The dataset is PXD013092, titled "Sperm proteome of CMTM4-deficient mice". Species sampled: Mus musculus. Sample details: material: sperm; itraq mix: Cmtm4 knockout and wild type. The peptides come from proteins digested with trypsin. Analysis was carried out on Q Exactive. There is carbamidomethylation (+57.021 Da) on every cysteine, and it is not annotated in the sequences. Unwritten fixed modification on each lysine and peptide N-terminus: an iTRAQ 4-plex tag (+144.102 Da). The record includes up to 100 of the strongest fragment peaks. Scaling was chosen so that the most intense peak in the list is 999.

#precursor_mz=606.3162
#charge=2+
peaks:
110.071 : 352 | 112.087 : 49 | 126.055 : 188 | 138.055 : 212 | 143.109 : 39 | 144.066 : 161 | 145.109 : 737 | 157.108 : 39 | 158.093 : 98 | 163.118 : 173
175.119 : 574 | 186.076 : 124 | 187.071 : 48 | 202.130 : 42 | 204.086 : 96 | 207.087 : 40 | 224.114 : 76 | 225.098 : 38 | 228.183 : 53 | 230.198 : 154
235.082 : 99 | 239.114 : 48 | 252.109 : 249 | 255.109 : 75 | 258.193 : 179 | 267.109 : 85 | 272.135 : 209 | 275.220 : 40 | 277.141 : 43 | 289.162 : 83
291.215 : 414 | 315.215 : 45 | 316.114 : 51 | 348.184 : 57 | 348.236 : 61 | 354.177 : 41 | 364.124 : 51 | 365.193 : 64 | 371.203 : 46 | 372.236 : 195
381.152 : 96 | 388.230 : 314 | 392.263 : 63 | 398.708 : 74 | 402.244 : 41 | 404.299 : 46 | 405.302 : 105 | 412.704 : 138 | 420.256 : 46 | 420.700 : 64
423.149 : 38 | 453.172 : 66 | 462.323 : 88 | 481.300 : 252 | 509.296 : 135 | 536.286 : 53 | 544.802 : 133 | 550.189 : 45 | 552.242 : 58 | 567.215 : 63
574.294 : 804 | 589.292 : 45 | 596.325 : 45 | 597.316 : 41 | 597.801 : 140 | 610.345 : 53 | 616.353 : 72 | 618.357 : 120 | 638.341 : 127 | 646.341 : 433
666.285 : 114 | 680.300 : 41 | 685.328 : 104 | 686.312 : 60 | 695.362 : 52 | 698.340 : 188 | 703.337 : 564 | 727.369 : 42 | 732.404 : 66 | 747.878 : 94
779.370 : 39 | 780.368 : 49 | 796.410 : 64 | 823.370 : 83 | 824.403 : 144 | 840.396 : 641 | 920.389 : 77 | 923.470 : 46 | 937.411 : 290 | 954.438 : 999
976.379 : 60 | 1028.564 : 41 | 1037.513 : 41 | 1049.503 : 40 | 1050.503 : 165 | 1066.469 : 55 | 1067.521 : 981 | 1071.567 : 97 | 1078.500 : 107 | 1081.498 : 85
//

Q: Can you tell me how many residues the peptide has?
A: The peptide is 9 residues long.

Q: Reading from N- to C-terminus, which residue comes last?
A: Arginine (R).

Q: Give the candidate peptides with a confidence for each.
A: INHEGEVNR [very strong, 99%]

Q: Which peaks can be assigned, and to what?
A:
imm H: 110.071
imm R-NH3: 112.087
tag ion: 145.109
y1-H2O: 157.108
y1-NH3: 158.093
y1: 175.119
int(EG): 187.071
int(NH-CO): 224.114
a1: 230.198
int(HE-CO): 239.114
int(NH): 252.109
b1: 258.193
int(HE): 267.109
y2-NH3: 272.135
y2: 289.162
int(EGE): 316.114
b5 2+: 348.184
y3-NH3: 371.203
b2: 372.236
int(NHE): 381.152
y3: 388.230
b6 2+: 412.704
y7 2+: 420.700
int(HEGE): 453.172
a3: 481.300
b3: 509.296
y5: 574.294
precursor-H2O 2+: 597.316
precursor-NH3 2+: 597.801
a4: 610.345
b4: 638.341
y6-H2O: 685.328
y6-NH3: 686.312
b5: 695.362
y6: 703.337
a6: 796.410
y7-NH3: 823.370
b6: 824.403
y7: 840.396
b7: 923.470
y8-NH3: 937.411
y8: 954.438
b8: 1037.513

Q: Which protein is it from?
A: Histone-binding protein RBBP4 (Rbbp4, Q60972), residues 121 to 129 (not unique: other genes encoding it, 1).

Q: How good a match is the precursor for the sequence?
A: The calculated m/z comes out at 606.3161, for an error of +0.2 ppm.